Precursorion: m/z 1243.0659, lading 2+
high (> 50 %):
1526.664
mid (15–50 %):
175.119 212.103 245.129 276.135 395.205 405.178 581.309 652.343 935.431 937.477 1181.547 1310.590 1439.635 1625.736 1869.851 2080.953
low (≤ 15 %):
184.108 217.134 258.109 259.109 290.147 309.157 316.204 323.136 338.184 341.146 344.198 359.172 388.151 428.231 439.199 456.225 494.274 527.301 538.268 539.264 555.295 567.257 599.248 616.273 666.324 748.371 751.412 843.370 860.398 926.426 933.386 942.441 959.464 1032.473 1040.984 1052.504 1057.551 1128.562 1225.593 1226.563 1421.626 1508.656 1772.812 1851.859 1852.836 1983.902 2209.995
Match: FQEPNPFVSEQ(deam)EDGEVASVGYR (99%)
Modified residues: deamidation on Q11
Calculated mass: 2484.1081 Da
Precursor mass error: +3.7 ppm
Backbone bonds with an ion: 19 of 21
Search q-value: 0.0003
Protein: Eukaryotic translation initiation factor 3 subunit D (eIF3-S7, Q0ZB77)
Neutral mass: 2484.117 Da
Stretches of unproven order: F1-Q2, G14-E15
Ions assigned: 175.119 -> y1, 184.108 -> int PN-CO, 212.103 -> int PN, 217.134 -> int PF-CO, 245.129 -> int PF, 258.109 -> int QE, 259.109 -> b2-NH3, 276.135 -> b2, 309.157 -> int PNP, 323.136 -> int EPN-H2O, 338.184 -> y2, 341.146 -> int EPN, 344.198 -> int PFV, 359.172 -> int NPF, 388.151 -> b3-NH3, 395.205 -> y3, 405.178 -> b3, 456.225 -> int PNPF, 494.274 -> y4, 555.295 -> int PNPFV, 581.309 -> y5, 599.248 -> b5-NH3, 616.273 -> b5, 652.343 -> y6, 751.412 -> y7, 843.370 -> b7-NH3, 860.398 -> b7, 926.426 -> y17-H2O^2, 935.431 -> y17^2, 937.477 -> y9, 942.441 -> b8-NH3, 959.464 -> b8, 1032.473 -> y19-NH3^2, 1040.984 -> y19^2, 1052.504 -> y10, 1181.547 -> y11, 1310.590 -> y12, 1421.626 -> y13-H2O, 1439.635 -> y13, 1508.656 -> y14-H2O, 1526.664 -> y14, 1625.736 -> y15, 1772.812 -> y16, 1851.859 -> y17-H2O, 1852.836 -> y17-NH3, 1869.851 -> y17, 1983.902 -> y18, 2080.953 -> y19, 2209.995 -> y20

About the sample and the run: Biological source: Bombyx mori. Sample details: material: whole animal; time: pupa, day 3 post-pupation; stage: pupa. Protein cleavage by trypsin. Measured on Orbitrap Exploris 480 (HCD).